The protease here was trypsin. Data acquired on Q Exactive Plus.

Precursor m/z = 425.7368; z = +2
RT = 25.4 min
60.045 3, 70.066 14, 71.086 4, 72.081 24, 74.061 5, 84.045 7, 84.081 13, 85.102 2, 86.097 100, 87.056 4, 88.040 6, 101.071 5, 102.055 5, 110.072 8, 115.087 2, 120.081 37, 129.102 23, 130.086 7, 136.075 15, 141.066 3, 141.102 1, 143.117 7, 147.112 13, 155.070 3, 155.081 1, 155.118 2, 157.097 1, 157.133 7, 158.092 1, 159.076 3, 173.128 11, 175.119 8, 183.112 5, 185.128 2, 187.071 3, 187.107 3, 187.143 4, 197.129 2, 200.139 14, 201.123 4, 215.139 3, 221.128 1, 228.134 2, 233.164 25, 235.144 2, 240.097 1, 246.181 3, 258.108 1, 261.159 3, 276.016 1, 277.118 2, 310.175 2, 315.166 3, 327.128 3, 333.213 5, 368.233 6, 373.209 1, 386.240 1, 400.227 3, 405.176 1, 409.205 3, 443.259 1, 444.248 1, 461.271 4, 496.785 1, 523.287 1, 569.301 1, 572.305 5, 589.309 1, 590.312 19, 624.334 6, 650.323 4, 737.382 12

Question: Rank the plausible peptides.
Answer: LFEQSVK
Confidence in the match: 99%

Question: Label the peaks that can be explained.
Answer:
60.05 immonium S
72.08 immonium V
84.05 immonium E-18
84.08 immonium K-17
86.10 immonium L/I
101.07 immonium Q
102.06 immonium E
120.08 immonium F
129.10 y1-18
130.09 y1-17
147.11 y1
187.11 internal-SV
233.16 a2
240.10 internal-EQ-18
246.18 y2
258.11 internal-EQ
261.16 b2
277.12 internal-FE
315.17 internal-QSV
333.21 y3
405.18 internal-FEQ
443.26 y4-18
444.25 y4-17
461.27 y4
572.31 y5-18
590.31 y5
737.38 y6

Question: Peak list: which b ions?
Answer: b2.

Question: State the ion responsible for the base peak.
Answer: Peak at m/z 86.097, assigned immonium L/I: the immonium ion of leucine or isoleucine.

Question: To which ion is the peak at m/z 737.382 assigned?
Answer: Peak m/z 737.382 -> y6: the last 6 residues (FEQSVK), charge 1+.